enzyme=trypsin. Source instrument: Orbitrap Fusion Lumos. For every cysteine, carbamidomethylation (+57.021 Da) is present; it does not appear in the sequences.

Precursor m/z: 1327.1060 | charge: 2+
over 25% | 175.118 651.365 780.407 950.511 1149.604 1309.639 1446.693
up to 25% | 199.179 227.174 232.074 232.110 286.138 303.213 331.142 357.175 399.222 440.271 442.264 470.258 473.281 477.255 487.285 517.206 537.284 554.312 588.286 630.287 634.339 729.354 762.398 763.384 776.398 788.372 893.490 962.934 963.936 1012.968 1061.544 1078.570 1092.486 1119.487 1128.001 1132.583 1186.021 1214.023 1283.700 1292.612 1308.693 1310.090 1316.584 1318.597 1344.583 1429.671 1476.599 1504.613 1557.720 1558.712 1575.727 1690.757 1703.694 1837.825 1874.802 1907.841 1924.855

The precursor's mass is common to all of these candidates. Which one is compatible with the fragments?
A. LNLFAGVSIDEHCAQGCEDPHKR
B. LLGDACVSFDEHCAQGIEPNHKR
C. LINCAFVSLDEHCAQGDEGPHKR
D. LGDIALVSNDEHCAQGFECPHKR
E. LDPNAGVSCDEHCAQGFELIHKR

Result: B, LLGDACVSFDEHCAQGIEPNHKR. A count of matched b and y ions gives 3 for A, 29 for B, 5 for C, 8 for D and 3 for E.

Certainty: 99%
Peaks accounted for: [(175.118, "y1"), (199.179, "a2"), (227.174, "b2"), (232.074, "internal AC"), (286.138, "internal LGD"), (303.213, "y2"), (331.142, "internal ACV"), (357.175, "internal LGDA"), (399.222, "b4"), (440.271, "y3"), (442.264, "a5"), (470.258, "b5"), (477.255, "internal PNHK"), (537.284, "y4-NH3"), (554.312, "y4"), (630.287, "b6"), (634.339, "y5-NH3"), (651.365, "y5"), (729.354, "b7"), (762.398, "y6-H2O"), (763.384, "y6-NH3"), (780.407, "y6"), (788.372, "y13++"), (893.490, "y7"), (950.511, "y8"), (962.934, "y16++"), (1061.544, "y9-NH3"), (1078.570, "y9"), (1092.486, "y18++"), (1119.487, "y19-NH3++"), (1128.001, "y19++"), (1132.583, "y10-NH3"), (1149.604, "y10"), (1214.023, "y21++"), (1292.612, "y11-NH3"), (1309.639, "y11"), (1316.584, "a12"), (1318.597, "p-NH3++"), (1344.583, "b12"), (1429.671, "y12-NH3"), (1446.693, "y12"), (1504.613, "b13"), (1557.720, "y13-H2O"), (1558.712, "y13-NH3"), (1575.727, "y13"), (1690.757, "y14"), (1703.694, "b15"), (1837.825, "y15"), (1907.841, "y16-NH3"), (1924.855, "y16")]